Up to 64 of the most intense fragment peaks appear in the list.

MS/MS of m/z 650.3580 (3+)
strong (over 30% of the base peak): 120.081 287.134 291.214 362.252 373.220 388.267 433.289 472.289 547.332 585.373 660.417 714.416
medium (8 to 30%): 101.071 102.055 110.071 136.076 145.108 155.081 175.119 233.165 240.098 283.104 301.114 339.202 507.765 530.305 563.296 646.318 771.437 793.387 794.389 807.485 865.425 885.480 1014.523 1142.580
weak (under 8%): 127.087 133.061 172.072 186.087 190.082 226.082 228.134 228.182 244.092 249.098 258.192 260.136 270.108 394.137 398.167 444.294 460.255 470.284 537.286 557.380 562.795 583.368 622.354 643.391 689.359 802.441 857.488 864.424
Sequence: (+144.10)-IDVLEGNEQFINAAK(+144.10)
How sure: 99%
Molecular formula: C81[13C]6H141N21[15N]2O27 | Theoretical neutral mass: 1948.0509 Da | Mass error: +0.6 ppm | Matched intensity: 65% | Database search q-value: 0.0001 | Protein: Trypsin (P00761) | Protein positions: 63-77 | Precursor neutral mass: 1948.052 Da | Order not fixed by the main ion series: none
Marked peaks:
imm Q: 101.071
imm E: 102.055
imm F: 120.081
cleaved tag: 145.108
GN internal: 172.072
NA internal: 186.087
NE-H2O internal: 226.082
IN internal: 228.134
NE internal: 244.092
b1: 258.192
EGN-H2O internal: 283.104
y1: 291.214
EGN internal: 301.114
y2: 362.252
b2: 373.220
y3: 433.289
a3: 444.294
b3: 472.289
y4-NH3: 530.305
y4: 547.332
a4: 557.380
b4: 585.373
y5-NH3: 643.391
y5: 660.417
b5: 714.416
b6: 771.437
y6: 807.485
a7: 857.488
b7: 885.480
b8: 1014.523
b9: 1142.580

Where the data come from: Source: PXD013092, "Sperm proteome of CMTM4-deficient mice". The analysed material came from Mus musculus. Experimental condition: material: sperm; itraq mix: Cmtm4 knockout and wild type. Cleavage enzyme: trypsin. MS/MS acquired on Q Exactive.